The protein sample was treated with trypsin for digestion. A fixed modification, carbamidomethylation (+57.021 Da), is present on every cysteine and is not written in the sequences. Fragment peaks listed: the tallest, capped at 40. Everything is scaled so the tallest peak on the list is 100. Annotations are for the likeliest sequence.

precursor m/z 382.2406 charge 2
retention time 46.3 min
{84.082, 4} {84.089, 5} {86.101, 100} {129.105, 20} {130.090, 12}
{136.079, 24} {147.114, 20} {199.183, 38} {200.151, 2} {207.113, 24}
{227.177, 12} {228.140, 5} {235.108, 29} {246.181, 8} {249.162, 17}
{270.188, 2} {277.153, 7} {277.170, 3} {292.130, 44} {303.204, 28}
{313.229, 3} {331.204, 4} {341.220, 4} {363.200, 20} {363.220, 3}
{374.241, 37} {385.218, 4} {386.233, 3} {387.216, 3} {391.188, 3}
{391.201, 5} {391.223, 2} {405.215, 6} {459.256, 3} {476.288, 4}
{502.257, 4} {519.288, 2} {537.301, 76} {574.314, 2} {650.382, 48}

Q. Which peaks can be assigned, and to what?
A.
y5+	537.301
y6+	650.382
internal YAG	292.130
a2+	199.183
y4+	374.241
internal YA	235.108
y3+	303.204
Imm-Y	136.079
internal YA-CO	207.113
y1+	147.114
internal LY-CO	249.162
b2+	227.177
y2+	246.181
internal LY	277.153
internal LYAG	405.215
internal YAGV	391.201
Imm-K-NH3	84.082

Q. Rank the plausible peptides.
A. ILYAGVK
Confidence: very high, 99%

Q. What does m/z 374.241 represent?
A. mz=374.241; ion=y4+; description=the last 4 residues (AGVK), charge 1+

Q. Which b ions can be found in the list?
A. b2.

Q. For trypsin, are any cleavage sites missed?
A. No missed sites.

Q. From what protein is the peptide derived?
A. Cytosol aminopeptidase (pepA, O25294, Helicobacter pylori), residues 57 to 63.